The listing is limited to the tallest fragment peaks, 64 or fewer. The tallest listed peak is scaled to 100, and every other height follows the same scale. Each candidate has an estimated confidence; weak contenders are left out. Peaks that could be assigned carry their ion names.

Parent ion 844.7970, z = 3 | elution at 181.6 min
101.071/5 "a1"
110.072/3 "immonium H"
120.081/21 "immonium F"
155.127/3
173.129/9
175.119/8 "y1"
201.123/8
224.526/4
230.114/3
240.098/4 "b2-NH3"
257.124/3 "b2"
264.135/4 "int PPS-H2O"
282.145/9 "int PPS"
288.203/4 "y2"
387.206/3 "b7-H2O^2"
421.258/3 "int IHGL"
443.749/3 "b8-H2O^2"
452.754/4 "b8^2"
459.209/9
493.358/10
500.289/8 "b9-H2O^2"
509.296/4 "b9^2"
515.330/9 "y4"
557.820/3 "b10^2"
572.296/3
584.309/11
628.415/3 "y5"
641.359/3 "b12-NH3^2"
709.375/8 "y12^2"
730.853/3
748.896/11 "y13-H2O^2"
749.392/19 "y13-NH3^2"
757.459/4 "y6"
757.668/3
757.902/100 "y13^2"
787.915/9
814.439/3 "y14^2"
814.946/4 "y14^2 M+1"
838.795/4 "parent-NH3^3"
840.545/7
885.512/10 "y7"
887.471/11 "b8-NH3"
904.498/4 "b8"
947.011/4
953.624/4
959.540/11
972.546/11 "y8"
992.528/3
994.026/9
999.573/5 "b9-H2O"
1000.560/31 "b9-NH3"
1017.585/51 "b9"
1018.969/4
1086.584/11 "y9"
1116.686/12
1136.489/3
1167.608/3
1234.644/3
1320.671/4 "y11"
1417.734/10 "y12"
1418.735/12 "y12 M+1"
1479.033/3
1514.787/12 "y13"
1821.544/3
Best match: QQLNIHGLLPPSFNSQEIQVLR as its M+1 isotope
Estimated probability: 0.90
Close rivals: none close
Modifications: none; Explained intensity: 75%; Backbone bonds with an ion: 13 of 21; Taxon: Homo sapiens; Residues whose order the peaks leave open: L3-L8, S12-F13, Q19-V20

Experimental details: Taxon: Homo sapiens. Conditions of this sample: material: cells; strain: 143B.TK- and its rho0 derivative (mixed); method: SILAC labelling, Q Exactive; silac mix: rho0 cells versus parental 143B.TK- cells. Proteins were subjected to digestion with trypsin. The experiment used HCD for fragmentation.